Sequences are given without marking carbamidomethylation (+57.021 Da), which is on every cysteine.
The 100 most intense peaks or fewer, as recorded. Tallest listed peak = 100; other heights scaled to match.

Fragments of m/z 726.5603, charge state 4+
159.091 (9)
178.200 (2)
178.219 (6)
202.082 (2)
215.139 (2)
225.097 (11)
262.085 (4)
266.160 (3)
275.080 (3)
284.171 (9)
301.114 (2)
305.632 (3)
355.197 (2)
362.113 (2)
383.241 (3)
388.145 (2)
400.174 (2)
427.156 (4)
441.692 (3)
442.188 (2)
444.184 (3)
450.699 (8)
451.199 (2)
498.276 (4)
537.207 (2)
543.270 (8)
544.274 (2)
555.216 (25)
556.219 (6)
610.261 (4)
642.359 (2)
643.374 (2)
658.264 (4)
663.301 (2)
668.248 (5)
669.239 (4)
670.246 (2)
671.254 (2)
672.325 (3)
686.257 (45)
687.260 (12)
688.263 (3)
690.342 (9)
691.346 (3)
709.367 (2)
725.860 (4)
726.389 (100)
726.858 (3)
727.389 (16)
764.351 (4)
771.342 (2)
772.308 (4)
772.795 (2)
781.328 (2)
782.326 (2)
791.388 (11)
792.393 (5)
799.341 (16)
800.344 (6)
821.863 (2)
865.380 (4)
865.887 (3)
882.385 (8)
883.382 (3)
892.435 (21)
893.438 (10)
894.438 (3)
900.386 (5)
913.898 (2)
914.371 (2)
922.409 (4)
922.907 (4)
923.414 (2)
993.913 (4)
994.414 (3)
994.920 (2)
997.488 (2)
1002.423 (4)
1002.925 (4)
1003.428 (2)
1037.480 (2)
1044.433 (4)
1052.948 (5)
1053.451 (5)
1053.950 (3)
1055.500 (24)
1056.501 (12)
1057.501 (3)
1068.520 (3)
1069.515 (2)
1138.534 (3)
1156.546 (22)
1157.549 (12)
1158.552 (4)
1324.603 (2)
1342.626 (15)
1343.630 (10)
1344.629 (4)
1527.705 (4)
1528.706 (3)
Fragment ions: 159.091 is W immonium, 202.082 is int. NS, 215.139 is int. LT, 225.097 is b2, 262.085 is int. TC, 266.160 is y2-H2O, 275.080 is int. CN, 284.171 is y2, 301.114 is int. DGQ, 362.113 is int. CNS, 383.241 is y3, 388.145 is int. SDGQ, 400.174 is b7^2, 427.156 is b4, 441.692 is b8-H2O^2, 442.188 is b8-NH3^2, 450.699 is b8^2, 451.199 is int. WTY, 537.207 is b5-H2O, 543.270 is y4, 544.274 is y4 M+1, 555.216 is b5, 556.219 is b5 M+1, 658.264 is a6, 663.301 is y10-NH3^2, 668.248 is b6-H2O, 686.257 is b6, 687.260 is b6 M+1, 688.263 is b6 M+2, 690.342 is y5, 691.346 is y5 M+1, 764.351 is y12^2, 771.342 is a7, 772.308 is b14-H2O^2, 772.795 is b14-NH3^2, 781.328 is b7-H2O, 782.326 is b7-H2O M+1, 791.388 is y6, 792.393 is y6 M+1, 799.341 is b7, 800.344 is b7 M+1, 821.863 is y13^2, 865.380 is y14^2, 865.887 is y14^2 M+1, 882.385 is b8-H2O, 883.382 is b8-H2O M+1, 892.435 is y7, 893.438 is y7 M+1, 894.438 is y7 M+2, 900.386 is b8, 913.898 is y15-NH3^2, 922.409 is y15^2, 922.907 is y15^2 M+1, 923.414 is y15^2 M+2, 993.913 is y16-NH3^2, 994.414 is y16-NH3^2 M+1, 994.920 is y16-NH3^2 M+2, 1002.423 is y16^2, 1002.925 is y16^2 M+1, 1003.428 is y16^2 M+2, 1037.480 is y8-H2O, 1044.433 is y17-NH3^2, 1052.948 is y17^2, 1053.451 is y17^2 M+1, 1053.950 is y17^2 M+2, 1055.500 is y8, 1056.501 is y8 M+1, 1057.501 is y8 M+2, 1138.534 is y9-H2O, 1156.546 is y9, 1157.549 is y9 M+1, 1158.552 is y9 M+2, 1324.603 is y10-H2O, 1342.626 is y10, 1343.630 is y10 M+1, 1344.629 is y10 M+2, 1527.705 is y12, 1528.706 is y12 M+1
Best match: SHSDQMLTCNSDGQWTYTTFCVHK
Estimated confidence: 99%
Monoisotopic mass: 2902.2109 Da; Mass error: +0.4 ppm; Explained intensity: 74%; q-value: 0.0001

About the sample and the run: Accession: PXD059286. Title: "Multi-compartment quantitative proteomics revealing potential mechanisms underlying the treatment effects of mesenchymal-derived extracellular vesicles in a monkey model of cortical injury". The biological material was derived from Macaca mulatta. Experimental condition: material: depleted plasma; health: cortical injury of primary motor cortex; time: 14 days after injury (before second infusion). Protease used: trypsin. MS2 spectra: HCD, acquired on Orbitrap Fusion Lumos.